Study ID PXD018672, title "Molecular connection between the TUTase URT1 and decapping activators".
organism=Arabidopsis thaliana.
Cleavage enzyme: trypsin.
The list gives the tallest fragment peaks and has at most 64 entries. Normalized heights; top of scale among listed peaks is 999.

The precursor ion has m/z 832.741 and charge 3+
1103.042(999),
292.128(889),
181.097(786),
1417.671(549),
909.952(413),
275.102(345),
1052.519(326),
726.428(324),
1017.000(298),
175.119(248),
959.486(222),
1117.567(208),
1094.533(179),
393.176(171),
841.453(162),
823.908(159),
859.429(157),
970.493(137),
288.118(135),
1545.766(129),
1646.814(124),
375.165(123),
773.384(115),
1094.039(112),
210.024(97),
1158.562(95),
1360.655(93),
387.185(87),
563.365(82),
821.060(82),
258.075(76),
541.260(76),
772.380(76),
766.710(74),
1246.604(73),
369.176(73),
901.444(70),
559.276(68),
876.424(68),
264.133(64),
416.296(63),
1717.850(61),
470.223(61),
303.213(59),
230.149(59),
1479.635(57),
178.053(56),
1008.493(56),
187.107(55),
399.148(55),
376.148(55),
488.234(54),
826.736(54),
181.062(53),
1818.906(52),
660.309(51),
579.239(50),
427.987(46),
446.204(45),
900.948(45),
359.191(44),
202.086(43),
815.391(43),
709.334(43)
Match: YQTADVTATKGNEFEDYFLKR (99%)
Modifications: none
Chemical formula: C112H166N28O37
Theoretical neutral mass: 2495.1969 Da
Share of listed intensity explained: 79%
Bonds covered: 19 of 20
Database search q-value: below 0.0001
From protein: DEAD-box ATP-dependent RNA helicase 12 (RH12, Q9M2E0)
Taxon: Arabidopsis thaliana
Observed mass: 2495.201 Da
Peak identities:
1103.042(999) y19++,
292.128(889) b2+,
181.097(786) unassigned,
1417.671(549) y11+,
909.952(413) y15++,
275.102(345) b2-NH3+,
1052.519(326) y18++,
726.428(324) y5+,
1017.000(298) y17++,
175.119(248) y1+,
959.486(222) y16++,
1117.567(208) y8+,
1094.533(179) y19-NH3++,
393.176(171) b3+,
841.453(162) y6+,
823.908(159) y13++,
859.429(157) y14++,
970.493(137) y7+,
288.118(135) TAD internal,
1545.766(129) y12+,
1646.814(124) y13+,
375.165(123) b3-H2O+,
773.384(115) y12++,
1094.039(112) y19-H2O++,
210.024(97) unassigned,
1158.562(95) y20-NH3++,
1360.655(93) y10+,
387.185(87) TADV internal,
563.365(82) y4+,
821.060(82) unassigned,
258.075(76) unassigned,
541.260(76) unassigned,
772.380(76) unassigned,
766.710(74) unassigned,
1246.604(73) y9+,
369.176(73) unassigned,
901.444(70) y15-NH3++,
559.276(68) unassigned,
876.424(68) unassigned,
264.133(64) a2+,
416.296(63) y3+,
1717.850(61) y14+,
470.223(61) unassigned,
303.213(59) y2+,
230.149(59) TK internal,
1479.635(57) unassigned,
178.053(56) unassigned,
1008.493(56) y17-NH3++,
187.107(55) unassigned,
399.148(55) unassigned,
376.148(55) b3-NH3+,
488.234(54) unassigned,
826.736(54) precursor-H2O+++,
181.062(53) unassigned,
1818.906(52) y15+,
660.309(51) unassigned,
579.239(50) b5+,
427.987(46) unassigned,
446.204(45) b4-H2O+,
900.948(45) y15-H2O++,
359.191(44) unassigned,
202.086(43) unassigned,
815.391(43) y13-NH3++,
709.334(43) y11++